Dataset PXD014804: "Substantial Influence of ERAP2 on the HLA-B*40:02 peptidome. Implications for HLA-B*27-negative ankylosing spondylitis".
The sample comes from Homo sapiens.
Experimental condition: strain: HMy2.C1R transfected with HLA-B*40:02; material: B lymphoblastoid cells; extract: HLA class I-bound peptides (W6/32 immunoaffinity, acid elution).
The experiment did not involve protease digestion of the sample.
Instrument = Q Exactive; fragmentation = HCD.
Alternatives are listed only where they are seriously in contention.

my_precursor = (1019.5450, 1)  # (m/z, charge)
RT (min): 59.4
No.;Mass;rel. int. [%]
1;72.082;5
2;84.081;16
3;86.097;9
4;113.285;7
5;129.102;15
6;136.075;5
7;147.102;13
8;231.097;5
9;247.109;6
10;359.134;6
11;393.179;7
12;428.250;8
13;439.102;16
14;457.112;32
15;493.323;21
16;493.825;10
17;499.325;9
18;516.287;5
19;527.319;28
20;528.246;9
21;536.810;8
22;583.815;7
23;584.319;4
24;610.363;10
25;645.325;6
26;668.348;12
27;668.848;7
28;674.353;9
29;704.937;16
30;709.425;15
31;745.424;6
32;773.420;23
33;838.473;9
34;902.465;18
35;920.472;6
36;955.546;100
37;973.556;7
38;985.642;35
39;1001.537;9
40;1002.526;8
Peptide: KEGLVM(ox)VEV (confident, 99%)
Modifications: oxidation on M6; Molecular formula: C44H78N10O15S; Calculated mass: 1018.5369 Da; Precursor mass error: +0.8 ppm; Cleavages seen: 5 of 8; Observed mass: 1018.538 Da; Residues the ladder does not order: K1-L4
Fragment assignments: 72.082 is imm. V; 84.081 is imm. K-NH3; 86.097 is imm. L/I; 428.250 is b(4); 499.325 is a(5); 527.319 is b(5); 674.353 is b(6); 709.425 is b(7)-CH4SO; 745.424 is a(7); 773.420 is b(7); 902.465 is b(8); 955.546 is prec-CH4SO; 1001.537 is prec-H2O; 1002.526 is prec-NH3